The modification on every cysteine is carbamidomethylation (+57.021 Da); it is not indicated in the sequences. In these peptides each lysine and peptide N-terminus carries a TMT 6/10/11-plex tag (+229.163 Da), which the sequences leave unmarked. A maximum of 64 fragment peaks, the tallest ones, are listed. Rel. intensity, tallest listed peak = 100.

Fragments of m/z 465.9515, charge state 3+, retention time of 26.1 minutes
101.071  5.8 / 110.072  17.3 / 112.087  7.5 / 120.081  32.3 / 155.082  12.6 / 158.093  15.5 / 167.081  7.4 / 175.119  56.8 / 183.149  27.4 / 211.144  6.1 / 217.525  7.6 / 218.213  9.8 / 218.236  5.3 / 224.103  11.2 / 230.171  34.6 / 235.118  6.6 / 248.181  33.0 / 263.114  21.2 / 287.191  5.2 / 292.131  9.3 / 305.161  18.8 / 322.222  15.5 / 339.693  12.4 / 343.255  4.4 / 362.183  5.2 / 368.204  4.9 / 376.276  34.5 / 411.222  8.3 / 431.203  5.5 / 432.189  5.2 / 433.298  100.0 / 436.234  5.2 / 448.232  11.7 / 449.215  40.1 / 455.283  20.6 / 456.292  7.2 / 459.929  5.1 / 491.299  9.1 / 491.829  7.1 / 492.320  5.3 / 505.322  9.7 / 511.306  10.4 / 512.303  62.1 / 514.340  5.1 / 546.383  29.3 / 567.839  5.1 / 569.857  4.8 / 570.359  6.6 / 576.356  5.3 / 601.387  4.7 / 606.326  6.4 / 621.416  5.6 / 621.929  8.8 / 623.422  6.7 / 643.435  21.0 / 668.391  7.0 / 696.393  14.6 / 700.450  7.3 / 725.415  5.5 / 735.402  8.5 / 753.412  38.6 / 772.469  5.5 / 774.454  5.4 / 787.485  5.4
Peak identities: 433.298 is y2 | 512.303 is b4 | 753.412 is b7 | 230.171 is cleaved tag | 376.276 is y1 | 546.383 is y3 | 643.435 is y4 | 455.283 is b3 | 322.222 is y4 2+ | 696.393 is b6 | 735.402 is b7-H2O | 700.450 is y5 | 668.391 is a6 | 725.415 is a7 | 787.485 is y6 | 287.191 is b1
Potential peptides:
1. GPAGPSGPIGK, 99%
PTMs: only the fixed ones; Chemical formula: C57[13C]8H108N14[15N]2O17; Explained intensity: 43%; Bonds covered: 9 of 10; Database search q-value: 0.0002

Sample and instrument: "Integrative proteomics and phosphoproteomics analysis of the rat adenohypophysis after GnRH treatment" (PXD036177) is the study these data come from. Sampled organism(s): Rattus norvegicus. Sample details: material: adenohypophysis; multiplexed conditions: negative control and GnRH (gonadorelin) treated. Protease for the digest: trypsin. Precursors were fragmented using HCD; instrument: Q Exactive HF.